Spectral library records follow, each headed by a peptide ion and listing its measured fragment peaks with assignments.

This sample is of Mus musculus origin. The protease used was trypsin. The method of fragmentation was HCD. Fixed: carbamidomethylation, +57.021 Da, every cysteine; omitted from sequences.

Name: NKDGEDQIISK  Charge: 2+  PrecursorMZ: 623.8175
[101.07:4] imm. Q
[102.06:3] imm. E
[110.07:12]
[129.10:100] y1-H2O
[130.09:21] y1-NH3
[139.09:4]
[143.12:7]
[147.11:24] y1
[171.11:3]
[184.11:13]
[198.12:8]
[199.11:5]
[201.12:6]
[209.09:36]
[215.14:9]
[216.13:10] y2-H2O
[225.13:3] b2-H2O
[226.08:4]
[226.12:19] b2-NH3
[234.15:37] y2
[243.13:14]
[243.15:9] b2
[244.09:9]
[244.13:3]
[254.11:7]
[261.16:4]
[302.10:6] DGE internal
[323.13:3]
[327.13:5]
[341.15:6] b3-NH3
[347.23:18] y3
[358.17:6] b3
[394.89:5]
[395.22:7]
[395.56:7]
[417.13:3] DGED internal
[430.16:4] GEDQ internal
[460.31:5] y4
[516.26:7]
[543.24:3]
[545.18:8]
[566.80:5] y10++
[571.79:4]
[581.31:3]
[588.37:5] y5
[641.24:4]
[653.33:5]
[658.27:5]
[659.26:3] b6
[683.26:6]
[703.40:4] y6
[778.35:4]
[787.32:6] b7
[790.38:3]
[793.40:3]
[795.41:3]
[796.35:5]
[805.40:6]
[883.38:3] b8-NH3
[889.47:11] y8
[900.41:4] b8
[906.44:9]
[1004.49:15] y9
[1005.51:7]
Match confidence: 99%

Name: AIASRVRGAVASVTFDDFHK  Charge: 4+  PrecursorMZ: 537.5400
[103.05:5]
[110.07:67] imm. H
[120.08:100] imm. F
[129.10:14] y1-H2O
[130.09:8] y1-NH3
[136.08:6]
[147.11:12] y1
[156.08:14]
[157.13:25] a2
[159.11:4]
[167.06:8]
[176.11:4]
[185.13:10] b2
[203.12:3]
[212.12:4]
[221.13:27] TF-CO internal
[235.11:3] FD-CO internal
[249.12:5] TF internal
[257.14:5] FH-CO internal
[263.10:3] FD internal
[266.16:19] y2-H2O
[284.17:27] y2
[285.13:17] FH internal
[299.06:25]
[301.06:5]
[303.15:4]
[377.74:4] b7++
[378.13:6] FDD internal
[400.16:5] DFH internal
[404.69:6] y6++
[416.04:4]
[431.24:16] y3
[441.77:4] b9++
[469.27:4]
[477.30:19]
[487.19:6]
[491.30:14] b10++
[512.82:19]
[515.19:8] DDFH internal
[526.82:31] b11++
[533.20:3]
[546.27:12] y4
[548.34:8]
[555.33:10]
[556.34:67]
[561.33:46] b12-H2O++
[570.34:93] b12++
[590.87:3]
[596.87:4]
[605.87:68]
[619.87:24] b13++
[634.26:8]
[643.28:5] y5-H2O
[648.38:9]
[656.40:12]
[661.30:30] y5
[661.39:18] b14-H2O++
[670.39:9] b14++
[790.35:4] y6-H2O
[808.36:24] y6
[858.96:5] b17++
[865.50:8] b9-NH3
[909.41:14] y7
[964.57:5] b10-NH3
Match confidence: 99%

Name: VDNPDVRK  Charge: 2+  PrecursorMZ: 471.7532
[101.07:3]
[102.06:10]
[110.07:13]
[112.09:4] imm. R-NH3
[115.09:3]
[120.08:4]
[129.07:3]
[129.10:48] y1-H2O
[130.09:25] y1-NH3
[133.09:9]
[136.08:7]
[143.12:4]
[147.11:36] y1
[157.06:7]
[169.10:12]
[171.15:100]
[175.07:5]
[175.12:4]
[187.11:15] a2
[195.12:24]
[199.14:26]
[213.09:5]
[215.10:17] b2
[217.08:4]
[226.12:4]
[228.17:3]
[229.12:3]
[230.08:4]
[239.15:3]
[240.13:3]
[244.17:5]
[246.18:32]
[274.19:22]
[286.10:20]
[304.11:27]
[307.68:13] y5++
[357.21:6]
[372.22:4]
[375.19:6]
[375.22:3]
[385.17:5]
[402.28:49] y3
[403.18:13]
[407.77:9]
[408.24:4]
[462.26:9]
[463.30:3]
[474.25:3]
[484.24:3]
[485.31:4]
[486.27:8]
[502.25:5]
[517.31:8] y4
[531.28:4]
[549.29:82]
[600.31:4]
[614.36:28] y5
[630.34:3]
[648.36:24]
[711.38:6] y6-NH3
[728.40:11] y6
[747.42:12]
[826.41:4] y7-NH3
[843.43:10] y7
Match confidence: 99%

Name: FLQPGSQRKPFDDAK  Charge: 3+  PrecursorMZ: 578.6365
[101.07:27] imm. Q
[102.06:3]
[103.05:3]
[110.07:3]
[120.08:100] imm. F
[129.07:5]
[129.10:39] y1-H2O
[130.09:18] y1-NH3
[131.12:4]
[136.08:38]
[147.11:24] y1
[155.08:3] PG internal
[177.10:4]
[181.10:3]
[186.12:10]
[193.10:5]
[200.14:5] y2-H2O
[201.12:4] y2-NH3
[204.13:4]
[208.11:5]
[209.09:3]
[218.15:28] y2
[221.09:12]
[233.17:47] a2
[240.10:5]
[242.15:5] LQ internal
[244.17:5]
[249.12:4]
[258.11:3]
[261.16:12] b2
[277.12:4]
[315.18:5]
[330.17:3]
[333.18:12] y3
[357.69:7]
[425.22:7]
[439.22:7]
[440.29:10]
[448.20:4] y4
[475.18:4] PFDD internal
[486.25:3]
[507.26:4]
[513.63:3]
[518.64:5]
[537.34:12]
[562.28:4]
[564.78:6]
[580.77:3]
[589.78:4]
[590.28:4]
[600.29:5]
[600.80:5]
[619.80:7]
[624.82:3] y11++
[654.37:5] PGSQRK internal
[659.34:19]
[664.34:6] y12-H2O++
[673.35:27] y12++
[692.33:6] y6
[714.37:4]
[728.37:5] y13-H2O++
[728.87:11] y13-NH3++
[1013.52:7]
[1128.55:8]
Match confidence: 99%

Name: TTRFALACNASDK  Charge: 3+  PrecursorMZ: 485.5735
[101.07:7]
[102.06:10]
[104.05:16]
[110.07:61]
[115.09:8]
[120.08:24] imm. F
[129.10:98] y1-H2O
[130.09:53] y1-NH3
[133.04:30] imm. C(cam)
[133.06:12]
[136.08:100]
[141.07:9]
[147.11:64] y1
[156.08:11]
[157.13:7]
[169.13:18]
[185.16:31]
[187.14:9]
[197.13:24]
[213.09:10]
[213.16:7]
[226.12:8]
[237.12:12]
[262.14:22] y2
[265.12:10]
[266.16:19]
[267.11:7]
[275.08:10]
[275.16:13]
[284.17:31]
[316.68:20]
[331.70:12]
[346.12:12] ACN internal
[349.17:28] y3
[359.20:14] b3
[385.22:8]
[414.29:9]
[414.77:24]
[416.30:11]
[420.21:19] y4
[422.25:8]
[464.27:9]
[464.30:14]
[478.82:60]
[482.27:33]
[489.23:7]
[506.27:11] b4
[517.22:8] y5-NH3
[525.28:7]
[528.35:46]
[531.33:7]
[534.25:24] y5
[549.31:29] a5
[577.31:63] b5
[583.32:19]
[662.40:27] a6
[690.39:38] b6
[694.28:28] y6
[733.43:17] a7
[755.37:17]
[756.37:30]
[761.43:20] b7
[765.32:20] y7
[770.45:7]
Match confidence: 99%